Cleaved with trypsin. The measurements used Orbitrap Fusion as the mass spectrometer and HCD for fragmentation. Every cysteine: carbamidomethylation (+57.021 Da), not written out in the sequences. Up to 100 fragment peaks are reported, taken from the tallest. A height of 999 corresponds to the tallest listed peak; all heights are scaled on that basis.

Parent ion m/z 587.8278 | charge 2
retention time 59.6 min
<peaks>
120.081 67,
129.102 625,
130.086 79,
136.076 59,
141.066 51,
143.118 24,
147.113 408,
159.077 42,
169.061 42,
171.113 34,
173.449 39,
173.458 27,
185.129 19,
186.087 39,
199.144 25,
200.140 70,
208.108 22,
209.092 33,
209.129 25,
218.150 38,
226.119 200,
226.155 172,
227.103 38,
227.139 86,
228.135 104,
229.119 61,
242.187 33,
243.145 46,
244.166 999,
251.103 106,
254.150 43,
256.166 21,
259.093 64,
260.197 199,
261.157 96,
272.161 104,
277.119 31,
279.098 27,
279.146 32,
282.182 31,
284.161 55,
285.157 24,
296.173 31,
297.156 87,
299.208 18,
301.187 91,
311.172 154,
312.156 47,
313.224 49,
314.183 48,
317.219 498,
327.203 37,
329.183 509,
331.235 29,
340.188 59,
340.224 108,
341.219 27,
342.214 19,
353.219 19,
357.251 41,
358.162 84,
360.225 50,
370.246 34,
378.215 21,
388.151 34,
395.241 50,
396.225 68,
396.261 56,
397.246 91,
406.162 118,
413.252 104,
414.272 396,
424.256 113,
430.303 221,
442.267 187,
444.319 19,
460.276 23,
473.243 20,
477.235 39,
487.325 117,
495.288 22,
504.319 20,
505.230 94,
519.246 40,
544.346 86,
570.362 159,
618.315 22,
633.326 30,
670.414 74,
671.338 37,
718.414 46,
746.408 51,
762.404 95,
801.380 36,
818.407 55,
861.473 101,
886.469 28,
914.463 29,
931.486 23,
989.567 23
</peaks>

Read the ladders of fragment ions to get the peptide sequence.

The precursor at m/z 587.8278 with charge 2+ has a neutral mass of 1173.641 Da.

Start at 19.018 (water plus a proton) and follow the y series from the C-terminus:
y1 147.113: +128.095 = K
y2 244.166: +97.053 = P
y3 357.251: +113.085 = L/I
y4 504.319: +147.068 = F
y6 762.404: +258.085 = possibly E + E
y7 861.473: +99.069 = V
y8 989.567: +128.094 = K
Beyond the last y ion, up to the whole peptide (MH+): 185.08 = a gap, perhaps A + N, or G + Q

b ladder, starting at 1.007 for a proton, read from the N-terminus:
b2 186.087: +185.080 = a gap, perhaps A + N, or G + Q
b3 314.183: +128.096 = K
b4 413.252: +99.069 = V
b6 671.338: +258.086 = possibly E + E
b7 818.407: +147.069 = F
b8 931.486: +113.079 = L/I
Remaining mass between the last b ion and MH+ - H2O: 225.15 = a gap, perhaps K + P

That gives [185.080 Da]KV[258.086 Da]FLPK; these steps do not settle the rest. L stands for leucine or isoleucine, which have the same mass.

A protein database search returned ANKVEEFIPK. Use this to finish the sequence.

- AN: calculated 185.080, observed 185.080
- EE: calculated 258.085, observed 258.086
Peptide mass: 1173.639 Da (calculated).

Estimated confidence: 0.99
Labelled peaks:
immonium F	120.08
y(1)-H2O	129.10
y(1)-NH3	130.09
y(1)	147.11
b(2)-NH3	169.06
b(2)	186.09
y(2)-H2O	226.16
y(2)-NH3	227.14
y(2)	244.17
b(3)-H2O	296.17
b(3)-NH3	297.16
b(3)	314.18
y(3)-NH3	340.22
internal NKV	342.21
y(3)	357.25
internal VEE	358.16
internal EEF-H2O	388.15
b(4)-H2O	395.24
b(4)-NH3	396.23
internal EEF	406.16
b(4)	413.25
y(8)^2	495.29
y(4)	504.32
internal VEEF	505.23
internal EEFI	519.25
b(6)	671.34
y(6)	762.40
b(7)-NH3	801.38
b(7)	818.41
y(7)	861.47
b(8)-NH3	914.46
b(8)	931.49
y(8)	989.57